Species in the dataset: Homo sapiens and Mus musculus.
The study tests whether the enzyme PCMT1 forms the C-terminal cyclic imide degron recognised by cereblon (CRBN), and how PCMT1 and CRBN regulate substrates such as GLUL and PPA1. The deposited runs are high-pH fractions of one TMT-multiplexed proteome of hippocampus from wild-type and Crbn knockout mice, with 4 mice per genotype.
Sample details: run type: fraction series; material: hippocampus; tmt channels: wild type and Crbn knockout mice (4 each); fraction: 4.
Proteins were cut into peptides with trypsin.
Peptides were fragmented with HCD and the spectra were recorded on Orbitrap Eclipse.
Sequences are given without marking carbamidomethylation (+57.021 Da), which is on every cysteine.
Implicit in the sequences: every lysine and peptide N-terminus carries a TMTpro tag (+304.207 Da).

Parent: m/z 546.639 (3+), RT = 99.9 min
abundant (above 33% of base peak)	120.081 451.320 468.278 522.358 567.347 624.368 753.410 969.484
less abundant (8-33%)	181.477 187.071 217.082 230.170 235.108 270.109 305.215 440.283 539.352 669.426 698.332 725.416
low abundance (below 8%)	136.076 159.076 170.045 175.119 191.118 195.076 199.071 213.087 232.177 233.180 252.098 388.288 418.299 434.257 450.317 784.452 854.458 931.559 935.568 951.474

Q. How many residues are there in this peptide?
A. Residues: 9.

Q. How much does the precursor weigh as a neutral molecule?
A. Multiplying (m/z − 1.00728) by 3 gives a neutral mass of 1636.895 Da.

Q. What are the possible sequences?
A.
- YVGETDFAK, 99%

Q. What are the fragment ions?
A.
  451.320 y1
  120.081 immonium F
  468.278 b1
  522.358 y2
  567.347 b2
  624.368 b3
  969.484 b6
  753.410 b4
  440.283 a1
  305.215 intact tag
  669.426 y3
  187.071 int GE
  217.082 int TD
  725.416 a4
  539.352 a2
  159.076 int GE-CO
  784.452 y4
  854.458 b5
  136.076 immonium Y
  199.071 int TD-H2O
  951.474 b6-H2O